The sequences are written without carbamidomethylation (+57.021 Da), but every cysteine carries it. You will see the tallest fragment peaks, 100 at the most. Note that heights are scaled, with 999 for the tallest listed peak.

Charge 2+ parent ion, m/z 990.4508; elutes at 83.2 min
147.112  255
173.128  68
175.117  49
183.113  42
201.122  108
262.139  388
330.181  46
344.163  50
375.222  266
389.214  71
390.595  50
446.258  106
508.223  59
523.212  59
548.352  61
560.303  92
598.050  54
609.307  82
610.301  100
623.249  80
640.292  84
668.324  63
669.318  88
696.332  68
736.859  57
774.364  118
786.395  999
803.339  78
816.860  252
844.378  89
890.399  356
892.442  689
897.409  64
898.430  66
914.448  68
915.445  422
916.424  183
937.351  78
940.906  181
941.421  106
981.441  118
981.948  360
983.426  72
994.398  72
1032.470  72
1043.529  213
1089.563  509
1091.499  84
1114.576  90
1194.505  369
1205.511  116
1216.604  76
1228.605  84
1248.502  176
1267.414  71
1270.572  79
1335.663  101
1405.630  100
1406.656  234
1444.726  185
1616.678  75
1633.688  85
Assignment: VTFCDENAKEPENALDK, near certain
Chemical formula: C83H130N22O32S
Precursor mass error: -3.6 ppm
Bond coverage: 15 of 16
Protein: Transcription elongation factor, mitochondrial (TEFM, Q96QE5)
Location: 47-63
Precursor neutral mass: 1978.887 Da
Assignments:
- 147.112: y1
- 173.128: a2
- 183.113: b2-H2O
- 201.122: b2
- 262.139: y2
- 330.181: b3-H2O
- 375.222: y3
- 446.258: y4
- 508.223: b4
- 560.303: y5
- 623.249: b5
- 640.292: int PENALD
- 736.859: y13^2
- 786.395: y7
- 803.339: b14^2
- 816.860: y14^2
- 890.399: y15^2
- 898.430: y8-NH3
- 915.445: y8
- 940.906: y16^2
- 981.441: precursor-H2O^2
- 981.948: precursor-NH3^2
- 1043.529: y9
- 1114.576: y10
- 1194.505: b10
- 1228.605: y11

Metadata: Derived from Homo sapiens. The sample: strain: K562; treatment: none (nuclear proteome); extract: nuclear extract, FASP digest; method: label-free, SAX fractionation; fraction: SAX pH 8. Peptides were fragmented with HCD.